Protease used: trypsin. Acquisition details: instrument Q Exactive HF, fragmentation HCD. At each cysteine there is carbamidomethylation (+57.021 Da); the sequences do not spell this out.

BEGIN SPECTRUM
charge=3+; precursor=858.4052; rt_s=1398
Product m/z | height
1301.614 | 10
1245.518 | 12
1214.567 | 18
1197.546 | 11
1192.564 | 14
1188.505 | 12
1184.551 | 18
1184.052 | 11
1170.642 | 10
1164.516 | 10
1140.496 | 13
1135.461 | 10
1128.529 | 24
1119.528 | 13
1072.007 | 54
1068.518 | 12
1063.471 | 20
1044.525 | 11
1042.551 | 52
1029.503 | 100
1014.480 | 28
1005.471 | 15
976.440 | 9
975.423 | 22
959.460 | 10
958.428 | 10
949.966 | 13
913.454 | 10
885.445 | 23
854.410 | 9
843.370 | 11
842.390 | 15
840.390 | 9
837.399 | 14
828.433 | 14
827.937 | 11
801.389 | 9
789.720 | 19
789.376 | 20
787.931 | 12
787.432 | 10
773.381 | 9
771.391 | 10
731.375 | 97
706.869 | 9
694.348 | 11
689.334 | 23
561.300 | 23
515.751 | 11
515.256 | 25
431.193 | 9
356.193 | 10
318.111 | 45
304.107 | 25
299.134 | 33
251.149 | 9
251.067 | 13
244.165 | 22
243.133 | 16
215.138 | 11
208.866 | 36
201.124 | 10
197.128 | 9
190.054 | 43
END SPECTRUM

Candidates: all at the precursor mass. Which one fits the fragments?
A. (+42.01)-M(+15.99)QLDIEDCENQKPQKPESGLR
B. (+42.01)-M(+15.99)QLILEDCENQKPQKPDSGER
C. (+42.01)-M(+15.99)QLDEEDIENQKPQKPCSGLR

Option: C; peptide: (+42.01)-M(+15.99)QLDEEDIENQKPQKPCSGLR. Matched b and y ions stand at 9 for A, 6 for B and 15 for C.

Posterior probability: 99%
What each peak is:
mz,ion
689.334,y(6)
1042.551,y(9)
1170.642,y(10)
706.869,y(12)++
771.391,y(13)++
827.937,y(14)++
885.445,y(15)++
949.966,y(16)++
1014.480,y(17)++
1072.007,y(18)++
1128.529,y(19)++
1192.564,y(20)++
190.054,b(1)
318.111,b(2)
431.193,b(3)
1005.471,y(17)-H2O++
1063.471,y(18)-NH3++
1119.528,y(19)-H2O++
1184.052,y(20)-NH3++
828.433,y(14)++ 13C
1184.551,y(20)-NH3++ 13C